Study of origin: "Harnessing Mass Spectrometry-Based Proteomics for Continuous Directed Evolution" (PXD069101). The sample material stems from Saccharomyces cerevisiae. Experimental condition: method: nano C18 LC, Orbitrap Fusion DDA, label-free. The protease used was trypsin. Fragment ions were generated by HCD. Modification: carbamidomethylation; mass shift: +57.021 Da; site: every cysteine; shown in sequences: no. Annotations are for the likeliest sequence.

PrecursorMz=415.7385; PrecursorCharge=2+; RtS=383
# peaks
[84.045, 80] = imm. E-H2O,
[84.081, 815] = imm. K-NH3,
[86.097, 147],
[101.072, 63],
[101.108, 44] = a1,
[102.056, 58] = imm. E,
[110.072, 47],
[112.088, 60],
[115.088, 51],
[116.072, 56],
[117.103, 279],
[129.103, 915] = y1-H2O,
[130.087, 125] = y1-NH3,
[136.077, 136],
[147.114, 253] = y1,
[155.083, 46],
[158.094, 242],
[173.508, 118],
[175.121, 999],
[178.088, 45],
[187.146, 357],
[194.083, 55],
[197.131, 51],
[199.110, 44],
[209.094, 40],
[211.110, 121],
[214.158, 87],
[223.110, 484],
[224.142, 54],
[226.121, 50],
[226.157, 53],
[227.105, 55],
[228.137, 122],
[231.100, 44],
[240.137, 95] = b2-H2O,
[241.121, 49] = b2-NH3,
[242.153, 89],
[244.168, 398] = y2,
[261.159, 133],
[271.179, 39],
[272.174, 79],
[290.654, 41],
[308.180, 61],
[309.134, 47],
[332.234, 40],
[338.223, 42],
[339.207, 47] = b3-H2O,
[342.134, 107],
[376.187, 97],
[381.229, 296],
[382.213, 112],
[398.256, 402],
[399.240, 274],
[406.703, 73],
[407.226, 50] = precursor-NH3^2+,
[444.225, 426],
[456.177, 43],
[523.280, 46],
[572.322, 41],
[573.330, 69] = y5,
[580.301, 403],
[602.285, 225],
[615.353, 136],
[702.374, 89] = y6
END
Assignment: KEVTEPK
Estimated confidence: 90%
Mods: none
Formula: C36H63N9O13
Cleavages seen: 4 of 6
From protein: Dihydrolipoyllysine-residue succinyltransferase component of 2-oxoglutarate dehydrogenase complex, mitochondrial (KGD2, P19262)
Protein's organism: Saccharomyces cerevisiae
Neutral mass: 829.462 Da
Residues whose order the peaks leave open: V3-E5